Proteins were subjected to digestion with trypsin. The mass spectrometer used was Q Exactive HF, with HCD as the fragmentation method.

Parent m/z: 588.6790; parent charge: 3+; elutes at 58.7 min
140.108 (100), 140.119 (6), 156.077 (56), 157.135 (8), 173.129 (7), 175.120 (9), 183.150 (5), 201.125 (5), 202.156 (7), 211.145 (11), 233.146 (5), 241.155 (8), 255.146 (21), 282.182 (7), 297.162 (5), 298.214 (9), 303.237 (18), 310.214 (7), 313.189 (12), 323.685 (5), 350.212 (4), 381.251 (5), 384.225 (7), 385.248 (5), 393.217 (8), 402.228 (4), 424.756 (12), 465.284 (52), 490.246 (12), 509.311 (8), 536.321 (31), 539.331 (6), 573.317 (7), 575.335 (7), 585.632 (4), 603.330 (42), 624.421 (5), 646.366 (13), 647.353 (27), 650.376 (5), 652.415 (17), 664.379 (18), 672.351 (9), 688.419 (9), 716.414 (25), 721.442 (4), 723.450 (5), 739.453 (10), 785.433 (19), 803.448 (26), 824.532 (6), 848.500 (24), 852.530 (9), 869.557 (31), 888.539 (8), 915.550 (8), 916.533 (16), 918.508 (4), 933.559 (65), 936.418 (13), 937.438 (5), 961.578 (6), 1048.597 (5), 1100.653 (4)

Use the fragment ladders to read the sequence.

In neutral form, the 3+ precursor at m/z 588.6790 has a mass of 1763.015 Da.

y series, C-terminal end first, starting from the mass of water plus a proton (19.018):
y1 156.077: +137.059 = H
y2 255.146: +99.069 = V
y4 465.284: +210.138 = perhaps L/I + P (order unknown)
y5 536.321: +71.037 = A
y6 664.379: +128.058 = Q
y? 848.500: +184.121 = perhaps A + L/I (order unknown)
y? 961.578: +113.078 = L/I
Remainder from the last y ion to MH+: 802.44 = residues left unassigned

We read the b series from the N-terminus, starting from a proton (1.007):
b? 490.246: +489.239 = residues left unassigned
b? 603.330: +113.084 = L/I
b? 716.414: +113.084 = L/I
b? 803.448: +87.034 = S
b? 916.533: +113.085 = L/I
b? 1100.653: +184.120 = perhaps A + L/I (order unknown)

The steps fix {489.239}LLSL{184.120}QA{210.138}VH, where a mass stands for residues that they leave open. L stands for leucine or isoleucine, which have the same mass.

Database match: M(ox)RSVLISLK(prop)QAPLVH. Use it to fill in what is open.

M(ox)RSV accounts for the 489.239 gap (calc. 489.237).
K(prop) accounts for the 184.120 gap (calc. 184.121).
PL accounts for the 210.138 gap (calc. 210.137).
Peptide mass: 1763.013 Da (calculated).

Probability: 90%
What each peak is: 156.08 y1 | 465.28 y4 | 603.33 b5 | 536.32 y5 | 647.35 y6-NH3 | 803.45 b7 | 716.41 b6 | 848.50 y7 | 255.15 y2 | 785.43 b7-H2O | 664.38 y6 | 652.42 b6-CH4SO | 916.53 b8 | 424.76 y7²⁺ | 490.25 b4 | 313.19 int(K(prop)Q) | 211.15 int(PL) | 739.45 b7-CH4SO | 298.21 int(LK(prop)) | 852.53 b8-CH4SO | 688.42 a6 | 888.54 a8 | 310.21 int(PLV) | 282.18 int(APL) | 173.13 int(IS-CO) | 384.23 int(K(prop)QA) | 575.34 a5 | 961.58 y8 | 539.33 b5-CH4SO | 385.25 int(SLK(prop)) | 381.25 int(APLV) | 201.13 int(IS) | 233.15 y4²⁺ | 650.38 b11²⁺ | 183.15 int(PL-CO) | 402.23 b7²⁺ | 1100.65 b9